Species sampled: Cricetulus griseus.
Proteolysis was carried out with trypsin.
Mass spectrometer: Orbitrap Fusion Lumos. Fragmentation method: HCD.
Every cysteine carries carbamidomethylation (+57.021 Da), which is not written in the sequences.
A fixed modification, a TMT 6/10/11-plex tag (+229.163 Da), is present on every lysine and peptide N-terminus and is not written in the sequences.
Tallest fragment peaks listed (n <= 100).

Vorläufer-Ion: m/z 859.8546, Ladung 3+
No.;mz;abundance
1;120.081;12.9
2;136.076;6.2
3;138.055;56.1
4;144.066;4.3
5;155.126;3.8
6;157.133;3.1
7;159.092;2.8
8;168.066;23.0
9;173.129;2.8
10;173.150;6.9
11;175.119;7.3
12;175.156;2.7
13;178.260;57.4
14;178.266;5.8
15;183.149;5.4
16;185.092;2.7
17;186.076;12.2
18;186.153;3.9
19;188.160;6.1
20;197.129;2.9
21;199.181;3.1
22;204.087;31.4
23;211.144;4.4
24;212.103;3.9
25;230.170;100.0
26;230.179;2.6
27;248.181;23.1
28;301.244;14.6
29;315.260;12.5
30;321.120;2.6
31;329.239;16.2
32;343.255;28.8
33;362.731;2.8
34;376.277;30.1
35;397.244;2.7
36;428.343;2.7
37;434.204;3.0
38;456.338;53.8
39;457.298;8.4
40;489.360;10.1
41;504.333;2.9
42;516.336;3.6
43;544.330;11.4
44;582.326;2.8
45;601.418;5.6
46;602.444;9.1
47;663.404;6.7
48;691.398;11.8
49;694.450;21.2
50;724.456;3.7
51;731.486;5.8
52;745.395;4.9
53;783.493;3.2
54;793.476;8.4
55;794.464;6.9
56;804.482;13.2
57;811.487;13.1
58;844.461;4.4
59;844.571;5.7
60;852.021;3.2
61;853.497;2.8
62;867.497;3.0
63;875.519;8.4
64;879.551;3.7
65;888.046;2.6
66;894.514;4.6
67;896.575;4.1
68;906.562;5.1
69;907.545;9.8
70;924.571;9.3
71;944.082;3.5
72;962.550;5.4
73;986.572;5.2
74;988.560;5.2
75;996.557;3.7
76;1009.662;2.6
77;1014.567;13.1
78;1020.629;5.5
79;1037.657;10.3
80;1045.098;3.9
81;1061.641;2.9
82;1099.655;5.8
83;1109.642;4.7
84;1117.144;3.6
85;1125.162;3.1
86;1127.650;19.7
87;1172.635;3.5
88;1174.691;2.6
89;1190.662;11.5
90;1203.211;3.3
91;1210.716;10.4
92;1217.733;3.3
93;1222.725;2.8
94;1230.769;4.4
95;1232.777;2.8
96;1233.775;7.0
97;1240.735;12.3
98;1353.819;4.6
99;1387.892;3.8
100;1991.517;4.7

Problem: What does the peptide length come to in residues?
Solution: Its length is 17 residues.

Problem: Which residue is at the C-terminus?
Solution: It is lysine (K).

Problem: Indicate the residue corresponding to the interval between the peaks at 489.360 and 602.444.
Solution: A residue mass of 113.084, that of leucine or isoleucine (L/I), matches the observed gap of 113.084.

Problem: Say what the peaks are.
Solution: imm. F 120.081, tag ion 230.170, a1 301.244, b1 329.239, y1 376.277, b2 457.298, y2 489.360, a3 516.336, b3 544.330, y6^2 601.418, y3 602.444, a4 663.404, b4 691.398, y8^2 694.450, y4 731.486, b5 804.482, y5 844.571, y11^2 852.021, b12^2 867.497, b6 875.519, y13^2 944.082, b7 962.550, b14^2 988.560, b15^2 1045.098, y16^2 1125.162, b9 1190.662, y8 1387.892

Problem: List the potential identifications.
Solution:
1. VQSFLASLDGEKLELLK (very high)
Another precursor seems to contribute: LTGEDVFGITVPLITSTTGAK [z=3] - y3 504.333, b5 745.395, b6 844.461, y7 894.514, y10 1217.733